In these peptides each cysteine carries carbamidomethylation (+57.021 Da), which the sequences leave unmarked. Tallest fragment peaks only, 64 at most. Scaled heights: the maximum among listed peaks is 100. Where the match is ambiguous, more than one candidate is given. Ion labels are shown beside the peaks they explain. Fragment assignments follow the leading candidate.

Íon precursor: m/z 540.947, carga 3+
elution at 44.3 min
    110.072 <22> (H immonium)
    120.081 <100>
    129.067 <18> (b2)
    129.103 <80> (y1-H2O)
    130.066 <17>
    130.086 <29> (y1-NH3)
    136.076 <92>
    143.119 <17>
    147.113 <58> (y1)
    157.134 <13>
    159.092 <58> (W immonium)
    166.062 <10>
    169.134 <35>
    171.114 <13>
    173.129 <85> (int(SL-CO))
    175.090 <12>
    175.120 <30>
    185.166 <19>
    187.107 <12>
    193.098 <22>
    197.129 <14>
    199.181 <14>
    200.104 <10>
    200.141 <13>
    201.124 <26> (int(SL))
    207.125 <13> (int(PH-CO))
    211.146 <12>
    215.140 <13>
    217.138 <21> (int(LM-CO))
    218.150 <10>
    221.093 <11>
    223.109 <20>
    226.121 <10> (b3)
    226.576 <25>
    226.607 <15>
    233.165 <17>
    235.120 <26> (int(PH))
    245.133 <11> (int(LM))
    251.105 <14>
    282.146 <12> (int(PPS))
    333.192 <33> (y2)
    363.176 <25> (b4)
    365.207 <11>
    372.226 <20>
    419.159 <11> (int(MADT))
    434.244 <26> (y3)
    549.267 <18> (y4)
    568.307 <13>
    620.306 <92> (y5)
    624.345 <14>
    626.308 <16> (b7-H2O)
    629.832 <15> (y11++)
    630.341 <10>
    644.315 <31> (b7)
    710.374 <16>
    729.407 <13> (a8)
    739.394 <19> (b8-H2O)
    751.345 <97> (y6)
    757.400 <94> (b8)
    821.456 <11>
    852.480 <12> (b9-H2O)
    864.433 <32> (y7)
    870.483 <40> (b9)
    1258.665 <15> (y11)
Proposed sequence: GAPHPPSLLMADTWK
Confidence: 0.99
Matched intensity: 61% | Backbone bonds with an ion: 11 of 14 | Neutral mass: 1619.819 Da | Order taken from the database: G1-A2, P5-S7

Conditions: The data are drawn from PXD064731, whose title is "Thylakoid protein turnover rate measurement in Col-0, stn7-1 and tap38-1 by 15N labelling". The specimen is from Arabidopsis thaliana. The study asks how state transitions affect thylakoid protein turnover in Arabidopsis. In vivo 15N labelling was used to measure turnover rates in wild type Col-0 and in stn7-1 and tap38-1 knockout mutants, which are locked in State I and State II respectively. Only two wild-type runs, at labelling time points T0 and T1, are present here. The protease here was trypsin. Instrument: Orbitrap Exploris 240; fragmentation: HCD.